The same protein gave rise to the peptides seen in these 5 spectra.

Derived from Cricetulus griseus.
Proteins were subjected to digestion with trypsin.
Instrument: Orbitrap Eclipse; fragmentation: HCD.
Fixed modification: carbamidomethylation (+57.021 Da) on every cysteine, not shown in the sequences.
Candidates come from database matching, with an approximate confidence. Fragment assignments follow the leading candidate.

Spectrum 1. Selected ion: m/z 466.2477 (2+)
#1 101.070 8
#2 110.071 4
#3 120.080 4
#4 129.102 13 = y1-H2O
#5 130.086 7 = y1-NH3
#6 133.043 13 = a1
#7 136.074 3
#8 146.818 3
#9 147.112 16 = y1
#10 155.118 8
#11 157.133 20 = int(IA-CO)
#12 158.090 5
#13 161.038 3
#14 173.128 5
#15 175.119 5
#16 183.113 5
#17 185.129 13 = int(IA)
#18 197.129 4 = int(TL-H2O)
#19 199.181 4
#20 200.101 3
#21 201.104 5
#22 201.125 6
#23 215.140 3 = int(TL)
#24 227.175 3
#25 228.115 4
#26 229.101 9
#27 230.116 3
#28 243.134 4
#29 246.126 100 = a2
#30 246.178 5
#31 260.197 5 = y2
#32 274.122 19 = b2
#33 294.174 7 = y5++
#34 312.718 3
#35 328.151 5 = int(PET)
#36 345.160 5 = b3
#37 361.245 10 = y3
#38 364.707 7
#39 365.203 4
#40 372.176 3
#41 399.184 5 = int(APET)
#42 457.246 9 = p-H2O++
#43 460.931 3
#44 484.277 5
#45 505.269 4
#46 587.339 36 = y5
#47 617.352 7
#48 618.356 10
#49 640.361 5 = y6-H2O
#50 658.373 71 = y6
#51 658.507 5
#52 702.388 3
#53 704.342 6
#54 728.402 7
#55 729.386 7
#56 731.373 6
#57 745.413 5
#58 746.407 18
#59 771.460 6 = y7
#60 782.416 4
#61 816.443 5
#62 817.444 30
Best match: CIAPETLK, probability 99%

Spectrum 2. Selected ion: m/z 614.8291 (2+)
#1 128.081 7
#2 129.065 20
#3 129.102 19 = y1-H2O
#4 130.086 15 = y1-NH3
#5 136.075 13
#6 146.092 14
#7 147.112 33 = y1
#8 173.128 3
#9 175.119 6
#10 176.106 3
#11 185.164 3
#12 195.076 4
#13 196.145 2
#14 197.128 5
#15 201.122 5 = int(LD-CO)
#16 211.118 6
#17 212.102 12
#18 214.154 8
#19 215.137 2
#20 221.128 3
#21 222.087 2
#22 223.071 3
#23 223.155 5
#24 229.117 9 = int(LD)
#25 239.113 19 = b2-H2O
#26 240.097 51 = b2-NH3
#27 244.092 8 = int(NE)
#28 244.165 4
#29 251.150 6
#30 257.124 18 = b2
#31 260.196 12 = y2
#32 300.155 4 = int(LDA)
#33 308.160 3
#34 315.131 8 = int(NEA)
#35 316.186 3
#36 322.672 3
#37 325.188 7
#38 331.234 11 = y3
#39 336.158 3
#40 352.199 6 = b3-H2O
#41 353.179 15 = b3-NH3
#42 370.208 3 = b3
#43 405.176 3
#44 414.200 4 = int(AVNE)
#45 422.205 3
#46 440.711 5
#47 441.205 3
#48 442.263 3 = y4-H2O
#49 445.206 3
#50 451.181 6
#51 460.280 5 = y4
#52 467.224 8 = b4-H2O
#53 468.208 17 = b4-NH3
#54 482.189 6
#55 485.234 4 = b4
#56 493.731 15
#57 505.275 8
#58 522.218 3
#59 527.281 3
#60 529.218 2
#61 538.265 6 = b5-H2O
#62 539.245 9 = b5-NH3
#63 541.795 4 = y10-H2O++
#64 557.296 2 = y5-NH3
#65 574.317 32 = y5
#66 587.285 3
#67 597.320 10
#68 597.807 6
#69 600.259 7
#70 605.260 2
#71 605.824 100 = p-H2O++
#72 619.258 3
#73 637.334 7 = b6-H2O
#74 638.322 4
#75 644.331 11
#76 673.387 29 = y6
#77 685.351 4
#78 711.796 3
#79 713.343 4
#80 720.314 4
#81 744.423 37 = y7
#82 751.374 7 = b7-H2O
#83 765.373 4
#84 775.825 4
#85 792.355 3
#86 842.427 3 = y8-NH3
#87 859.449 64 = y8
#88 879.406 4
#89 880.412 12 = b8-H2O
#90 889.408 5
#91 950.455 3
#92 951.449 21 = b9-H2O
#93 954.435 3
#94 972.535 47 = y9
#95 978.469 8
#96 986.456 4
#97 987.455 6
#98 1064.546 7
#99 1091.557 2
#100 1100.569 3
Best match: QQLDAVNEAIK, probability 99%

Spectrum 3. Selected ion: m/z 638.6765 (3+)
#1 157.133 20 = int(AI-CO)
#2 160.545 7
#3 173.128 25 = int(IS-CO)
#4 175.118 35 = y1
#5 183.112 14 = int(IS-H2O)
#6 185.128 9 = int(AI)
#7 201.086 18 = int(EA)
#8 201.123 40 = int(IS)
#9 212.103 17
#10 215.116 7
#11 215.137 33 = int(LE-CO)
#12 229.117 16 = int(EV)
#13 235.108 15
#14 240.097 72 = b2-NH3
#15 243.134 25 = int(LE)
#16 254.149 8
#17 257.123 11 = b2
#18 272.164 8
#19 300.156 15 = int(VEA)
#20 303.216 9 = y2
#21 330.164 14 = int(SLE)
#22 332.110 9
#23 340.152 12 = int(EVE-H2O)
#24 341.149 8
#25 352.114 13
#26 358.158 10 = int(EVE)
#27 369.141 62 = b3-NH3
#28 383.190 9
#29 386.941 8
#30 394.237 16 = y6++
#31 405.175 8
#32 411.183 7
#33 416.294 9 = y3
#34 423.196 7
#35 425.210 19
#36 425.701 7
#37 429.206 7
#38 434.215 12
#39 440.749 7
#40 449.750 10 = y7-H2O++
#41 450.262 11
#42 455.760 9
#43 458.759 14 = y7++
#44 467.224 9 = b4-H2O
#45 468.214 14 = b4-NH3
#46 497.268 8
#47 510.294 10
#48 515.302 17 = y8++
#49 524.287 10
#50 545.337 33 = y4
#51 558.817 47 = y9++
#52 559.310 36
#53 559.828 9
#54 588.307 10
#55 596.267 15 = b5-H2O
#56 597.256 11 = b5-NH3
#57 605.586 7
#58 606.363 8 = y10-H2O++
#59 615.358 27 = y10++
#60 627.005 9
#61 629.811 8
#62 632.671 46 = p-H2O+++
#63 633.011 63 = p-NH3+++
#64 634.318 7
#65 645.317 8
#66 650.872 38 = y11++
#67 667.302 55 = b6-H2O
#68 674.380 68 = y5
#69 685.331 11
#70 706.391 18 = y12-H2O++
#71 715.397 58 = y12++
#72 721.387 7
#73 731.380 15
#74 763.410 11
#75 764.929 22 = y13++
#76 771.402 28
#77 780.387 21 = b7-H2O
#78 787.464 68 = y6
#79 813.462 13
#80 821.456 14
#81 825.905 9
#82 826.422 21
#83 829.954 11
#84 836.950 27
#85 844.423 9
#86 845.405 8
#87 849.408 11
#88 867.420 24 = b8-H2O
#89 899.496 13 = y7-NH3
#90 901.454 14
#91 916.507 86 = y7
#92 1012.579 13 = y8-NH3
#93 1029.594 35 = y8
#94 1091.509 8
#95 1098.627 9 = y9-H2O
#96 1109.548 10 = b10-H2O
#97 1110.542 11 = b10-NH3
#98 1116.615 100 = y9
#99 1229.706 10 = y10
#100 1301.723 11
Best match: QQEVEAISLELEELKR, probability 99%

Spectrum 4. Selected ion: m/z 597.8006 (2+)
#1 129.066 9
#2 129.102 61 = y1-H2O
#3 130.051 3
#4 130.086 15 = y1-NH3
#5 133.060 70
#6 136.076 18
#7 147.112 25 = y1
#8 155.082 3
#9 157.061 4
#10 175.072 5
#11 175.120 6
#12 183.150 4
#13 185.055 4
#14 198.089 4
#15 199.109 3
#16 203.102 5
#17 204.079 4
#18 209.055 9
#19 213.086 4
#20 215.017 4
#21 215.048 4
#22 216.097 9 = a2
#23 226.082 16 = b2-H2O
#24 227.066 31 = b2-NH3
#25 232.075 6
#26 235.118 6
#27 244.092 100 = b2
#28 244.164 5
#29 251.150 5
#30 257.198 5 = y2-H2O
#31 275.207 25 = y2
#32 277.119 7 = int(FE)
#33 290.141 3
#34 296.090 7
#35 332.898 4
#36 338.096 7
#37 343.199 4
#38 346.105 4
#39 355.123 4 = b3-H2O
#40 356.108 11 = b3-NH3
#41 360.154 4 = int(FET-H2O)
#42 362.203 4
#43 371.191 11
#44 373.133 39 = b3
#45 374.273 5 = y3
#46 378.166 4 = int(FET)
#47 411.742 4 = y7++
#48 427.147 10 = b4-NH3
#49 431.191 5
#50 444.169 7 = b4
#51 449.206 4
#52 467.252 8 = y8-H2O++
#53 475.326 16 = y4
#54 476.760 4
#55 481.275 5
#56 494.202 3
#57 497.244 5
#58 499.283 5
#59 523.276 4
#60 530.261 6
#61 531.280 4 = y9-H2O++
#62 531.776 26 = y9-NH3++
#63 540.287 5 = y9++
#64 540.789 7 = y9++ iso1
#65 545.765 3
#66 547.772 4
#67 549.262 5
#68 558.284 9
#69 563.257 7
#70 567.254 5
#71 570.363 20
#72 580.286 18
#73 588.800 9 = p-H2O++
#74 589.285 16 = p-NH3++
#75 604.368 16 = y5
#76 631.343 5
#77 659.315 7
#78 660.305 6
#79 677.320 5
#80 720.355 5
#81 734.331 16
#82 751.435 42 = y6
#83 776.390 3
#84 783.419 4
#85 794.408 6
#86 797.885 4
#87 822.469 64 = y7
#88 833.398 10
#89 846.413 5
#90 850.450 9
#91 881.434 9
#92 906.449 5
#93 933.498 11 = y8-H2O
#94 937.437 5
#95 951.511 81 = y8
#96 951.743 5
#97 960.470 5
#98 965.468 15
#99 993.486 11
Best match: DQEAFETVKK, probability 99%

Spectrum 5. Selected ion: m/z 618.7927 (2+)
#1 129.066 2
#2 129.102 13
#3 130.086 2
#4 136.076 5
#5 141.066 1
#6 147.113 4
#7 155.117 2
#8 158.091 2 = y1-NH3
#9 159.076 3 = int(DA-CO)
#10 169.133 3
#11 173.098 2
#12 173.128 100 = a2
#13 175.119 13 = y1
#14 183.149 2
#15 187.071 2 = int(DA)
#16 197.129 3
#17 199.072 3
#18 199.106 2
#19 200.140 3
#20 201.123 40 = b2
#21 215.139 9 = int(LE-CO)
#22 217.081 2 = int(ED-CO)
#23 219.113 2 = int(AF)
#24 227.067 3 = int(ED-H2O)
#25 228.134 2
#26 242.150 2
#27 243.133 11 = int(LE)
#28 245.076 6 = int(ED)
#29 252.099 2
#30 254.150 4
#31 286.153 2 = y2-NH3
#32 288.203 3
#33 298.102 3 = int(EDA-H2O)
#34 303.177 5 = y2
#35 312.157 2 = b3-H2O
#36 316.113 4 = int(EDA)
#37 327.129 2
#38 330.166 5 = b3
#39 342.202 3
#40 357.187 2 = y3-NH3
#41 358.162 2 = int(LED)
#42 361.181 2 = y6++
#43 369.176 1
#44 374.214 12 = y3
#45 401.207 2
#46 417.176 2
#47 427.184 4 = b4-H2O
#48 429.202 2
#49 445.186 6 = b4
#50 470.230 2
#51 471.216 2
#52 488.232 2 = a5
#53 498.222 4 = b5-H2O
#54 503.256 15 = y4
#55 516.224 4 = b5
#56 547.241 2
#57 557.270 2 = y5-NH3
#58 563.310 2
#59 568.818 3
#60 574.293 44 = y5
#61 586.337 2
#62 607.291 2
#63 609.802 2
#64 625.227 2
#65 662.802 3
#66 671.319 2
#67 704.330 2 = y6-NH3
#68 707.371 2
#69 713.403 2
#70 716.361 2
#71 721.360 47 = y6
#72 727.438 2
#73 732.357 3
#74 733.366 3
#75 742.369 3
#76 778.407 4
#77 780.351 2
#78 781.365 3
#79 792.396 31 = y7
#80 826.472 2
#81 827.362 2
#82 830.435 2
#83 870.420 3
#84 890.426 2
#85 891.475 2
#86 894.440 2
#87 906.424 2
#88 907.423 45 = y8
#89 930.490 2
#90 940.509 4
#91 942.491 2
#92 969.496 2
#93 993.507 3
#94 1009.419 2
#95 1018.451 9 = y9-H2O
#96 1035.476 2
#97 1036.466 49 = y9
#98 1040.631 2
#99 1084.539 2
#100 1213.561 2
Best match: SLEDAFAEAQR, probability 99%

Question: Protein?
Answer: Structural maintenance of chromosomes protein (Smc2, A0A9J7JAN7).

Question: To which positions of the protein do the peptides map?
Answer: SLEDAFAEAQR (298-308), DQEAFETVKK (447-456), CIAPETLK (585-592), QQEVEAISLELEELKR (816-831), QQLDAVNEAIK (838-848).

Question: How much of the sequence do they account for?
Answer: Out of 1191 residues, 56; that is 5%.